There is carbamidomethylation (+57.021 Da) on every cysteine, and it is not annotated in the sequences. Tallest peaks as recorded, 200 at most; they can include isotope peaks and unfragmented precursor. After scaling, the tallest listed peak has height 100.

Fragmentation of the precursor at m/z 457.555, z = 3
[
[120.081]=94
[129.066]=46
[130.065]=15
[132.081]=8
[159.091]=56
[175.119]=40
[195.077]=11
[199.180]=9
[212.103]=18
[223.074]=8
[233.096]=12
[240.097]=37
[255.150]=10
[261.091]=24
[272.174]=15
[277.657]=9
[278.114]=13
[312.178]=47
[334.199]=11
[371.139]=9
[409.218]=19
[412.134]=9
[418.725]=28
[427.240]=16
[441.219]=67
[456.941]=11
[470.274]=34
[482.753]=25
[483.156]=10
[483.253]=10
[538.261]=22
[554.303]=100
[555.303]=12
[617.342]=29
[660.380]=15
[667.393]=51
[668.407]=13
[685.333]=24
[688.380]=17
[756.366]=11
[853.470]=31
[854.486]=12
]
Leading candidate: EQMEWLIEHR - 0.99
Formula: C60H91N17O18S
Matched intensity: 55%
Cleavages seen: 6 of 9
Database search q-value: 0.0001
Precursor neutral mass: 1369.643 Da
Order taken from the database: E1-E4
Peaks accounted for:
- 159.091: imm(W)
- 175.119: y1
- 233.096: int(ME-28)
- 240.097: b2-18
- 261.091: int(ME)
- 277.657: y4^2
- 312.178: y2
- 334.199: y5^2
- 371.139: b3-18
- 418.725: y6-17^2
- 427.240: y6^2
- 441.219: y3
- 482.753: y7-18^2
- 483.253: y7-18^2 13C
- 554.303: y4
- 555.303: y4 13C
- 667.393: y5
- 853.470: y6
Probable co-eluting peptide: RIAEFAFEYAR (3+, m/z 458.24): y3 409.218, b4 470.274, y4 538.261, b5 617.342, y5 685.333, b6 688.380, y6 756.366

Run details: Organisms in this study: Homo sapiens and Mus musculus. Conditions of this sample: strain: C57BL/6; material: cerebellum; genotype: wild type; extract: whole tissue lysate (8 M urea); method: Orbitrap Exploris 480. Proteins were proteolysed with trypsin. Fragmentation method: HCD.